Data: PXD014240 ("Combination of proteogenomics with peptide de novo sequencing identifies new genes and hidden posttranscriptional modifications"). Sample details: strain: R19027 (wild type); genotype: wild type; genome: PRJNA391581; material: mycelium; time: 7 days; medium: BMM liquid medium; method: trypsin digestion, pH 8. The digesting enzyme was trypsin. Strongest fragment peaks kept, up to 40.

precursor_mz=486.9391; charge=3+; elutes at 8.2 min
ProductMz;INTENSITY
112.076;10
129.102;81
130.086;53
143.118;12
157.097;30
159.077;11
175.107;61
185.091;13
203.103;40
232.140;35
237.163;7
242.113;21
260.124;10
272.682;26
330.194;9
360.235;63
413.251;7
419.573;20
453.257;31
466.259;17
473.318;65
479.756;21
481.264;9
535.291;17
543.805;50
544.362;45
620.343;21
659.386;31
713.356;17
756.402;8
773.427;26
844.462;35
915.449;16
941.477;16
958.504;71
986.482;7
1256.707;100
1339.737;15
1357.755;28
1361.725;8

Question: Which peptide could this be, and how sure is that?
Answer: TTGLKNANDALKGR
Certainty: firm, 99%
Other contenders: nothing close

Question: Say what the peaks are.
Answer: 232.140 y2+ | 360.235 y3+ | 473.318 y4+ | 237.163 y4++ | 544.362 y5+ | 272.682 y5++ | 659.386 y6+ | 330.194 y6++ | 773.427 y7+ | 844.462 y8+ | 958.504 y9+ | 479.756 y9++ | 543.805 y10++ | 1256.707 y12+ | 419.573 y12+++ | 1357.755 y13+ | 453.257 y13+++ | 203.103 b2+ | 260.124 b3+ | 915.449 b9+ | 986.482 b10+ | 756.402 y7-NH3+ | 941.477 y9-NH3+ | 535.291 y10-NH3++ | 620.343 y12-NH3++ | 1339.737 y13-H2O+ | 185.091 b2-H2O+ | 242.113 b3-H2O+ | 175.107 a2+ | 481.264 prec-NH3+++ | 159.077 internal TG | 413.251 internal GLKN